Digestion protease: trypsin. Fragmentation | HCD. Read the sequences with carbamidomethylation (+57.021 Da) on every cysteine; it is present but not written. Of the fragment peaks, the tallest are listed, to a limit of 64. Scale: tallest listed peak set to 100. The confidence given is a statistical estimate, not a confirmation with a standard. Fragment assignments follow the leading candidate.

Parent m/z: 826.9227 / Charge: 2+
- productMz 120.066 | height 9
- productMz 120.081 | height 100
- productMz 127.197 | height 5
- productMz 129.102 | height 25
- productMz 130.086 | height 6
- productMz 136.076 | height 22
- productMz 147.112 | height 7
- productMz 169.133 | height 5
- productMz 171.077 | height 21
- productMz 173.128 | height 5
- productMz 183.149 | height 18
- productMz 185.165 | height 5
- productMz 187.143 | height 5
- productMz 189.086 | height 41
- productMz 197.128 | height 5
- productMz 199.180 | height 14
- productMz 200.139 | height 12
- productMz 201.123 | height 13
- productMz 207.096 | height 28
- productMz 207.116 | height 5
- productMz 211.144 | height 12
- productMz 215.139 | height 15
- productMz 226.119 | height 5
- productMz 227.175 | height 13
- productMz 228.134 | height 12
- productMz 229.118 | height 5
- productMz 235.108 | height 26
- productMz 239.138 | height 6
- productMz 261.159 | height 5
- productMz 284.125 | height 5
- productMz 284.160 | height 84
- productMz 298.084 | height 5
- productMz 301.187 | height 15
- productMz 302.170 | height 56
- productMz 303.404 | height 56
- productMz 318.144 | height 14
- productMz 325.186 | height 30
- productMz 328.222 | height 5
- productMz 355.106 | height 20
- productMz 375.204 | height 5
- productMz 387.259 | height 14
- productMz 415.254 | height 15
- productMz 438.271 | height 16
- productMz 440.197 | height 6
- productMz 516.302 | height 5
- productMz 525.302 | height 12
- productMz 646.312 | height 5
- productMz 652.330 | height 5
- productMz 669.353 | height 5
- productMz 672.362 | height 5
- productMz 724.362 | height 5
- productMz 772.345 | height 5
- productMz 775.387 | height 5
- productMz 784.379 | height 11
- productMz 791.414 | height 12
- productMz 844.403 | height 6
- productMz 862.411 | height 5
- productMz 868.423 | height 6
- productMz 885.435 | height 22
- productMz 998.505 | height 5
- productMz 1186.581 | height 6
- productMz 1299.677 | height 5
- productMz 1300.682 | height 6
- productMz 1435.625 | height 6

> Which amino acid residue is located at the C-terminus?
That is threonine (T).

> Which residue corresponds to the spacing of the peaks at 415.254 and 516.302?
The step is 101.048; threonine (T) has residue mass 101.048 and matches it.

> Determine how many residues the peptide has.
16 residues long.

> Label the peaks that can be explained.
120.066	y1
207.096	y2
189.086	b2
302.170	b3
415.254	b4
516.302	b5
775.387	b8
862.411	b9
1186.581	b12
1299.677	b13
171.077	b2-H2O
284.160	b3-H2O
844.403	b9-H2O
387.259	a4
183.149	int(PI-CO)
187.143	int(TL-CO)
197.128	int(TL-H2O)
199.180	int(LI-CO)
200.139	int(IN-CO)
211.144	int(PI)
215.139	int(TL)
227.175	int(LI)
228.134	int(IN)
235.108	int(FS)
261.159	int(LF)
325.186	int(PIN)
328.222	int(TLI)
375.204	int(NLF)
438.271	int(PINL)
120.081	imm F
1300.682	b13 13C

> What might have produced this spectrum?
STLITDGSSPINLFST
Estimated confidence: 0.99

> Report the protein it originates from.
Major vault protein (MVP, A0A2B4S2W7), residues 863 to 878.

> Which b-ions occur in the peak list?
b2, b3, b4, b5, b8, b9, b12 and b13.

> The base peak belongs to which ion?
Ion: imm F. m/z: 120.081. Corresponds to the immonium ion of phenylalanine.

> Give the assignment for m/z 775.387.
m/z 775.387 corresponds to b8, i.e. the first 8 residues (STLITDGS), charge 1+.